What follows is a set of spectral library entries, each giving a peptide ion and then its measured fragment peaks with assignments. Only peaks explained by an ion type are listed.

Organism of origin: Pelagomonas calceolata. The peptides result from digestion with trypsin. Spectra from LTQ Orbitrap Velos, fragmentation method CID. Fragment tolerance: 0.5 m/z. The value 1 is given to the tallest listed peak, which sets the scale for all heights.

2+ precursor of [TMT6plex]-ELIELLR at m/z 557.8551
```text
175.04,0.24 (y1)
271.11,0.08 (y2-NH3)
331.18,0.11 (a1)
359.16,0.22 (b1)
384.18,0.07 (y3-NH3)
401.27,0.47 (y3)
402.26,0.08 (y3 iso1)
444.22,0.10 (a2)
472.33,0.34 (b2)
473.38,0.09 (b2 iso1)
513.40,0.06 (y4-NH3)
530.28,0.15 (y4)
585.33,0.33 (b3)
586.53,0.09 (b3 iso1)
643.43,0.12 (y5)
644.60,0.06 (y5 iso1)
686.44,0.09 (a4)
714.43,1.00 (b4)
715.41,0.38 (b4 iso1)
756.47,0.25 (y6)
757.61,0.14 (y6 iso1)
827.54,0.65 (b5)
828.52,0.26 (b5 iso1)
940.60,0.21 (b6)
941.65,0.10 (b6 iso1)
```
Estimated probability: 99%

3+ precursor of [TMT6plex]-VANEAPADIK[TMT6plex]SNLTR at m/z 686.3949
```text
301.21,0.04 (a1)
329.13,0.07 (b1)
400.35,0.05 (b2)
514.33,0.08 (b3)
530.98,1.00 (y7^2)
588.74,0.09 (y8^2)
590.28,0.07 (y5)
643.35,0.32 (b4)
644.29,0.13 (b4 iso1)
714.38,0.19 (b5)
715.38,0.06 (b5 iso1)
734.79,0.12 (b10^2)
772.69,0.06 (y12^2)
829.72,0.09 (y13^2)
835.31,0.10 (b12^2)
865.45,0.30 (y14^2 or b7-NH3)
891.89,0.12 (b13^2)
942.35,0.33 (b14^2)
997.54,0.26 (b8)
998.54,0.11 (b8 iso1)
```
Estimated probability: 99%

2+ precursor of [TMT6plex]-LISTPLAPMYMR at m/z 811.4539
```text
315.17,0.31 (a1)
343.20,0.71 (b1)
456.28,0.56 (b2)
543.35,0.34 (b3)
626.36,0.29 (b4-H2O)
644.44,0.53 (b4)
680.34,0.33 (y5-NH3)
697.37,0.34 (y5)
768.42,0.32 (y6)
854.59,0.30 (b6)
925.57,0.51 (b7)
926.63,0.28 (b7 iso1)
978.49,1.00 (y8)
979.54,0.65 (y8 iso1)
1079.55,0.20 (y9)
1166.59,0.69 (y10)
1167.62,0.44 (y10 iso1)
1279.67,0.67 (y11)
1280.71,0.39 (y11 iso1)
```
Estimated probability: 99%